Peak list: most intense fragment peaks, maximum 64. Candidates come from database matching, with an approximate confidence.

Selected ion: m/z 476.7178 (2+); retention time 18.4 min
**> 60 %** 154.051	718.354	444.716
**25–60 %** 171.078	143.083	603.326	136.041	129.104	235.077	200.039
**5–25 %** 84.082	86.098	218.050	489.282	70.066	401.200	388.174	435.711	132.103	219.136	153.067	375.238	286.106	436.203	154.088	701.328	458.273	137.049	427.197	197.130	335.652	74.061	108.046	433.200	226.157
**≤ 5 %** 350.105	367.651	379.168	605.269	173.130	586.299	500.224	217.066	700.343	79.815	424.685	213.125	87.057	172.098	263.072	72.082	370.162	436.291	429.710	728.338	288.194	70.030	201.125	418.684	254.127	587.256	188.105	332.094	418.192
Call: SM(+15.99)DNNRSL 0.99
PTMs: oxidation on M2
Formula: C35H61N13O16S
Backbone bonds with an ion: 7 of 7
Observed mass: 951.421 Da
Order not fixed by the main ion series: none
Ion assignments: 132.103 y1; 219.136 y2; 375.238 y3; 489.282 y4; 603.326 y5; 718.354 y6; 433.200 y7^2; 235.077 b2; 350.105 b3; 367.651 b6^2; 201.125 y2-18; 586.299 y5-17; 700.343 y6-18; 701.328 y6-17; 401.200 y7-64^2; 424.685 y7-17^2; 171.078 b2-64; 217.066 b2-18; 286.106 b3-64; 332.094 b3-18; 444.716 p-64^2; 500.224 internal-DNNR; 86.098 immonium L/I; 87.057 immonium N

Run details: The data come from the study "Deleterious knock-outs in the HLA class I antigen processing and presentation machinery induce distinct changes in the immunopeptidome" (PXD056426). In terms of species, the sample is from Homo sapiens. Conditions of this sample: strain: HAP1; material: cultured cells; extract: HLA class I immunopeptides (W6/32 immunoprecipitation). There was no protease digestion in this experiment. Spectra were recorded on Q Exactive HF using HCD fragmentation.